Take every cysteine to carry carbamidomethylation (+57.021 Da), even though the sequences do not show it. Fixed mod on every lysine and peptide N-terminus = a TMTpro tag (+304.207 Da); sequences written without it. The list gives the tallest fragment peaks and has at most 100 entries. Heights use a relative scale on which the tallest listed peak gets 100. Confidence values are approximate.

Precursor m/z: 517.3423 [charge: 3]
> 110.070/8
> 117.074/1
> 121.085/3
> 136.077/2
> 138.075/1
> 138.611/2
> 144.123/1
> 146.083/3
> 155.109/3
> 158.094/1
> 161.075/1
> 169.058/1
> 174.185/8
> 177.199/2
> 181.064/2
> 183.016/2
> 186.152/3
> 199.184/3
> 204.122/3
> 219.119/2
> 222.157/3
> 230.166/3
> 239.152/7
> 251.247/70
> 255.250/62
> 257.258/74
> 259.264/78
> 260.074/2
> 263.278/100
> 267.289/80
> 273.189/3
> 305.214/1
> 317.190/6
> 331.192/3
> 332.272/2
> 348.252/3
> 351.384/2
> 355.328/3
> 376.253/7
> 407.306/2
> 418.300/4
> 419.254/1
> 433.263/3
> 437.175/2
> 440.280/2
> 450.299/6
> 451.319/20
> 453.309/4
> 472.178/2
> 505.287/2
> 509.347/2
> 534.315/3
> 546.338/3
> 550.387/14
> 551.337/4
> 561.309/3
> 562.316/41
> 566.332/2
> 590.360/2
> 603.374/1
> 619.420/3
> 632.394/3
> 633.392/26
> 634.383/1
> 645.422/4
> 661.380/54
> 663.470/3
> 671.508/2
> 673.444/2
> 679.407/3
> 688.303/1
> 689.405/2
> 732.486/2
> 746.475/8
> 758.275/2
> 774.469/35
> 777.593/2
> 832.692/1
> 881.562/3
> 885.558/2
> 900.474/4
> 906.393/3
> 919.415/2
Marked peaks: y1 +K = 451.319 | y2 +V = 550.387 | y3 +L = 663.470 | b1 +A = 376.253 | b2 +E = 505.287 | b3 +G = 562.316 | b4 +V = 661.380 | b5 +L = 774.469 | a1 = 348.252 | a3 = 534.315 | a4 = 633.392 | a5 = 746.475 | intact tag = 305.214
Possible identities:
- AEGVLLLVK (prob. 0.99)
PTMs: only the fixed ones | Formula: C60[13C]14H130N12[15N]4O18 | Theoretical neutral mass: 1549.0100 Da | Precursor mass error: -3.2 ppm | Precursor neutral mass: 1549.005 Da | Order taken from the database: none

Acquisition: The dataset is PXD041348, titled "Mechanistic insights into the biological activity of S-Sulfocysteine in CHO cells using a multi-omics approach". The sample was obtained from Cricetulus griseus. Conditions of this sample: run type: fraction series; strain: CHO-K1 GS; material: cells; extract: tryptic peptides, high pH reversed-phase fraction; fraction: fraction 4. Proteolytic enzyme: trypsin. Mass spectrometer used: timsTOF Pro.